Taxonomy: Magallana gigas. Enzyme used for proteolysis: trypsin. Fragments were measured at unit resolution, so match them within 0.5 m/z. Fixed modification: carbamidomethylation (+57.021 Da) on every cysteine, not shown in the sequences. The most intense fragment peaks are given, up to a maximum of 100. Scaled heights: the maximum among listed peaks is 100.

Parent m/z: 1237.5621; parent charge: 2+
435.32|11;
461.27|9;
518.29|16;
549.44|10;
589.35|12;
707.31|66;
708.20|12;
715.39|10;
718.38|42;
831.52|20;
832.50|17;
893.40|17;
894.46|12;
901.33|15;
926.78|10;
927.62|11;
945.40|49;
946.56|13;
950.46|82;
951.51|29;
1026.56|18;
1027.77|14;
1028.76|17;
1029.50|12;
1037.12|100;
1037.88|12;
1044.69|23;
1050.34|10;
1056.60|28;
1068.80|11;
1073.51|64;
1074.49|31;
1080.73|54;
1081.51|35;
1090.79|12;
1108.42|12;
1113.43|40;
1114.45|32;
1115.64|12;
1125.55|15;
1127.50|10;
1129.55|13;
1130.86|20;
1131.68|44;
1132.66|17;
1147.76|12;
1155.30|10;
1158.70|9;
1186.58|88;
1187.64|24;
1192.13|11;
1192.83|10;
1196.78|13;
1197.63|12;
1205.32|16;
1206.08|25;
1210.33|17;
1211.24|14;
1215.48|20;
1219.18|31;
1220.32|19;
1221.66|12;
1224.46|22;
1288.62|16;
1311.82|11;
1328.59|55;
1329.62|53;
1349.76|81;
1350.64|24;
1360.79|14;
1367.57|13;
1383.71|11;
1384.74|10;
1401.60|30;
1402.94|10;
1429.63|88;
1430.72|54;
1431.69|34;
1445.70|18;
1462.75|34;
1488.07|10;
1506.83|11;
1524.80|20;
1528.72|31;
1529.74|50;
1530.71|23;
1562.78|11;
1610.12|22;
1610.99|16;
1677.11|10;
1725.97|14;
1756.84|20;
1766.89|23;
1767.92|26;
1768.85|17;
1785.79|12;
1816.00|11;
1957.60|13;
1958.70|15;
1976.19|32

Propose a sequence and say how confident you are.
SANSDQFDM(ox)LYIQNIEAGNAEK
How sure: 0.99
Runners-up: nothing close

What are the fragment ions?
461.27 = y4; 518.29 = y5; 589.35 = y6; 718.38 = y7; 831.52 = y8; 945.40 = y9; 946.56 = y9 M+1; 1073.51 = y10; 1074.49 = y10 M+1; 1108.42 = b10-NH3; 1125.55 = b10; 1158.70 = y20++; 1186.58 = y11; 1187.64 = y11 M+1; 1288.62 = b11; 1349.76 = y12; 1350.64 = y12 M+1; 1401.60 = b12; 1445.70 = y13-NH3; 1462.75 = y13; 1529.74 = b13; 1530.71 = b13 M+1; 1756.84 = b15

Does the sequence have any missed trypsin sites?
Missed sites: 0.

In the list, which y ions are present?
y4, y5, y6, y7, y8, y9, y10, y11, y12, y13 and y20.